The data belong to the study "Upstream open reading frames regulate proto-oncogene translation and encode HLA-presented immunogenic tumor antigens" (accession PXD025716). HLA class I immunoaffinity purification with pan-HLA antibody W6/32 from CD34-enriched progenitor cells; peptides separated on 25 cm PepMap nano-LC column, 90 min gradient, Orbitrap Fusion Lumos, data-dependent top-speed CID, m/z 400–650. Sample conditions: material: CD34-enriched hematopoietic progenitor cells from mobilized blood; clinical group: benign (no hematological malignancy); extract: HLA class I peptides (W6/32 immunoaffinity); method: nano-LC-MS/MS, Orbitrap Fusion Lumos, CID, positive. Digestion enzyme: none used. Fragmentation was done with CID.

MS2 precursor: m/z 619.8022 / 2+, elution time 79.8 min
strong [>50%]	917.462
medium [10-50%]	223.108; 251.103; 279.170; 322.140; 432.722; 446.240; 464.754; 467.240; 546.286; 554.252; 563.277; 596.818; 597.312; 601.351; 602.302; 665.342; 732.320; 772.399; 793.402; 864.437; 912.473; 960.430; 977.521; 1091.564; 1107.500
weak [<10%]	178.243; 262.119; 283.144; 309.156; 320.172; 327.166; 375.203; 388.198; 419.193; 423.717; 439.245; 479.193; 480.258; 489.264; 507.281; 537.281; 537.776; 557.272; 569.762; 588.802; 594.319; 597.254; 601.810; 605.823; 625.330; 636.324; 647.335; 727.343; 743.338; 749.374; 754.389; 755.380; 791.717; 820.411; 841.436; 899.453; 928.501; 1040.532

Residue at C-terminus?
Leucine or isoleucine, symbol L/I.

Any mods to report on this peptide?
No, none to report.

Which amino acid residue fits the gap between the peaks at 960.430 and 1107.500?
Taking the difference yields 147.070, in agreement with phenylalanine (F), residue mass 147.068.

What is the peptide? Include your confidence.
1) SYAPPSEDLFL | 0.99

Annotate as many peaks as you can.
223.11 a2
251.10 b2
279.17 y2
322.14 b3
419.19 b4
507.28 y4
636.32 y5
732.32 b7
820.41 y7
899.45 y8-H2O
917.46 y8
960.43 b9
1107.50 b10

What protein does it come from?
Serine/threonine-protein kinase Sgk3 (SGK3, Q96BR1), residues 486 to 496.

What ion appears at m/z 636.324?
The signal at m/z 636.324 is annotated y5: the last 5 residues (EDLFL), charge 1+.